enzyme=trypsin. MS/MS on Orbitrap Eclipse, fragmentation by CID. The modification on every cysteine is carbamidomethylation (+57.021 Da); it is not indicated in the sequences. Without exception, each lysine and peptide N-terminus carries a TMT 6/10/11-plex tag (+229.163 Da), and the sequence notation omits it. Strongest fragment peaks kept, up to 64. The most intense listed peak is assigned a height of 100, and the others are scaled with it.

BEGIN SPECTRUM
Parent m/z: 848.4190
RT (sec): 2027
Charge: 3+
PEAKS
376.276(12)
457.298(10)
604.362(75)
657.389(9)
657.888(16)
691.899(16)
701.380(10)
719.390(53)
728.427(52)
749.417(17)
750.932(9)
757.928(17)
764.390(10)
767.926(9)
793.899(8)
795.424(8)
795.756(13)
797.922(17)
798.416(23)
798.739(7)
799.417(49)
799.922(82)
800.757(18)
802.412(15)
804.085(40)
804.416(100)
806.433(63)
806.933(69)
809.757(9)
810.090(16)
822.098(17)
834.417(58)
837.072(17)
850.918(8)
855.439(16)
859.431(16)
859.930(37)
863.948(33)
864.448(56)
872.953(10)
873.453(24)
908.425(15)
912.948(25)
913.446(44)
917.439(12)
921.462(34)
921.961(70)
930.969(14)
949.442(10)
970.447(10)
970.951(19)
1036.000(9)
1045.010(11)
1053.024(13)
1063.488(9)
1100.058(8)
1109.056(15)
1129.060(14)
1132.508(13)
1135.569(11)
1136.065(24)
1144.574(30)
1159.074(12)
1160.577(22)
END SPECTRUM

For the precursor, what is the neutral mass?
Mass (neutral) 2542.235 Da, computed as (m/z − 1.00728) × 3.

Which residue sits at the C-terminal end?
Lysine [K].

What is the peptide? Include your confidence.
NIRDNNKS[+79.9663]NDDDNNK (prob. 99%)

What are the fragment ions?
376.276 -> y1, 457.298 -> b2, 604.362 -> y3, 657.389 -> b7++, 691.899 -> b8-H3PO4++, 701.380 -> y4-H2O, 719.390 -> y4, 728.427 -> b4, 802.412 -> y10-H3PO4++, 806.433 -> b10-H3PO4++, 806.933 -> b10-H3PO4++ iso1, 834.417 -> y5, 859.431 -> y11-H3PO4++, 863.948 -> b11-H3PO4++, 864.448 -> b11-H3PO4++ iso1, 908.425 -> y11++, 921.462 -> b12-H3PO4++, 921.961 -> b12-H3PO4++ iso1, 949.442 -> y6, 970.447 -> b12++, 970.951 -> b12++ iso1, 1063.488 -> y7, 1132.508 -> y8-H3PO4